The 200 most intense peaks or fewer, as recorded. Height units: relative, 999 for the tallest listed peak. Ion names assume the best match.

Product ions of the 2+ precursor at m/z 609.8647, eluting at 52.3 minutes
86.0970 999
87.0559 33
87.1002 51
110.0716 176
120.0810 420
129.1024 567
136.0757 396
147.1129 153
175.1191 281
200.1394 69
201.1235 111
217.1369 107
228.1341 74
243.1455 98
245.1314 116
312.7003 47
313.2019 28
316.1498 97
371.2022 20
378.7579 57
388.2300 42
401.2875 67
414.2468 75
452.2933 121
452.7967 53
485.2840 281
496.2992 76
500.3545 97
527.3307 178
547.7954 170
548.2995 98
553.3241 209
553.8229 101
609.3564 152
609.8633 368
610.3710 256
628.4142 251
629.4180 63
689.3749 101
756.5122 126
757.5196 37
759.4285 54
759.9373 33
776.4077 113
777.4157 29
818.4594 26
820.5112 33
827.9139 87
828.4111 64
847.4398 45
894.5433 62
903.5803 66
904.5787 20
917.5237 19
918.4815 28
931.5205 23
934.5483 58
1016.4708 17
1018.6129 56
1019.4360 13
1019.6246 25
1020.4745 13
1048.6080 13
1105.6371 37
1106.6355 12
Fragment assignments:
  175.1191 y1
  401.2875 y3
  500.3545 y4
  628.4142 y5
  756.5122 y6
  378.7579 y6^2
  903.5803 y7
  452.2933 y7^2
  1018.6129 y8
  1105.6371 y9
  553.3241 y9^2
  201.1235 b2
  316.1498 b3
  931.5205 b8
  609.8633 precursor^2
  200.1394 int. QV-28
  228.1341 int. QV
  86.0970 imm. L/I
  120.0810 imm. F
  87.1002 imm. L/I+i
  452.7967 y7^2+i
  553.8229 y9^2+i
  629.4180 y5+i
  757.5196 y6+i
  904.5787 y7+i
  1019.6246 y8+i
  1106.6355 y9+i
Possible peptides:
1) LSDFKQVLLR	0.99
Error: +1.3 ppm; Matched intensity: 50%; Source protein: Cleavage and polyadenylation specificity factor subunit 2 (Cpsf2, O35218); Organism: Mus musculus; Precursor neutral mass: 1217.715 Da; Order not shown by the fragments: none

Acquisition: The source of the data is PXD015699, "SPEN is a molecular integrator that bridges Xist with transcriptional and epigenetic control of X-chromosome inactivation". Derived from Mus musculus. Sample conditions: material: nuclear extract; extract: GFP-trap immunoprecipitate. Digestion protease: trypsin. Mass spectrometer: Q Exactive HF-X. Fragmentation method: HCD.